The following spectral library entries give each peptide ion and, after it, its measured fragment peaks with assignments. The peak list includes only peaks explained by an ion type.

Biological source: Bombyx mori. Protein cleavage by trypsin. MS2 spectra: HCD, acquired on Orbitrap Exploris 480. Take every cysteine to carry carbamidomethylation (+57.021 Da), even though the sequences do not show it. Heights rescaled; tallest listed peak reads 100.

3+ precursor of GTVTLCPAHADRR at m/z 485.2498
598.802 -> 100.0 (y(10)++)
175.119 -> 68.8 (y(1))
548.277 -> 49.0 (y(9)++)
491.736 -> 44.7 (y(8)++)
331.220 -> 38.2 (y(2))
411.720 -> 36.0 (y(7)++)
648.334 -> 31.6 (y(11)++)
159.077 -> 23.0 (b(2))
240.134 -> 22.0 (b(3)-H2O)
805.405 -> 20.1 (y(7)-NH3)
483.227 -> 16.0 (y(8)-NH3++)
590.292 -> 13.0 (y(10)-NH3++)
How sure: high

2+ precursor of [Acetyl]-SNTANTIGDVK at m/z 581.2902
129.102 -> 100.0 (y(1)-H2O)
147.113 -> 79.9 (y(1))
130.086 -> 45.1 (y(1)-NH3)
246.182 -> 37.1 (y(2))
746.406 -> 35.1 (y(7))
327.129 -> 30.6 (b(3)-H2O)
817.443 -> 28.5 (y(8))
418.231 -> 25.3 (y(4))
145.097 -> 20.5 (int. TA-CO)
226.083 -> 20.3 (b(2)-H2O)
632.367 -> 15.2 (y(6))
216.098 -> 14.5 (a(2))
173.093 -> 12.0 (int. TA)
531.317 -> 11.7 (y(5))
345.141 -> 11.2 (b(3))
398.168 -> 11.0 (b(4)-H2O)
729.380 -> 10.2 (y(7)-NH3)
How sure: high